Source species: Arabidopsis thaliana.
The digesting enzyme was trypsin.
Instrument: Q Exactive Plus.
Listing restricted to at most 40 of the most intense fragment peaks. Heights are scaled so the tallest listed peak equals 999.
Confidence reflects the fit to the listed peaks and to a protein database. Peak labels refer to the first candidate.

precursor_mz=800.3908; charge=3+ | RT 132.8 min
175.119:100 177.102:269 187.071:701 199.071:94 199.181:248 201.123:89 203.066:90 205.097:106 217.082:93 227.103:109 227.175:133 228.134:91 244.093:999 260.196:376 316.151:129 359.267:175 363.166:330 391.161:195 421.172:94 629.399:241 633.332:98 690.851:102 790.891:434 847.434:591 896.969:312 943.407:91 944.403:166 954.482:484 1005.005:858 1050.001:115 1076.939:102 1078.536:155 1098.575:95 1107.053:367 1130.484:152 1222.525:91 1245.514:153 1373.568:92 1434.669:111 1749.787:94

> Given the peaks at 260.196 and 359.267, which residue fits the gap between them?
Taking the difference yields 99.071, in agreement with valine (V), residue mass 99.068.

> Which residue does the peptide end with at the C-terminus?
K = lysine.

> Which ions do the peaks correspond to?
177.10,int. GF-CO
187.07,b2+
199.07,int. TD-H2O
205.10,int. GF
217.08,int. TD
228.13,int. QV
244.09,b3+
260.20,y2+
316.15,int. TDV
359.27,y3+
363.17,a4+
391.16,b4+
421.17,int. GFTD
633.33,y10++
690.85,y11++
790.89,y13++
847.43,y14++
896.97,y15++
954.48,y16++
1005.01,y17++
1078.54,y18++
1107.05,y19++

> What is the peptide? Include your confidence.
DAGFTDVIAEDRTDQFMQVLK (confidence 99%)

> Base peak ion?
The peak at m/z 244.093 is b3+: the first 3 residues (DAG), charge 1+.

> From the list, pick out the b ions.
b2, b3 and b4.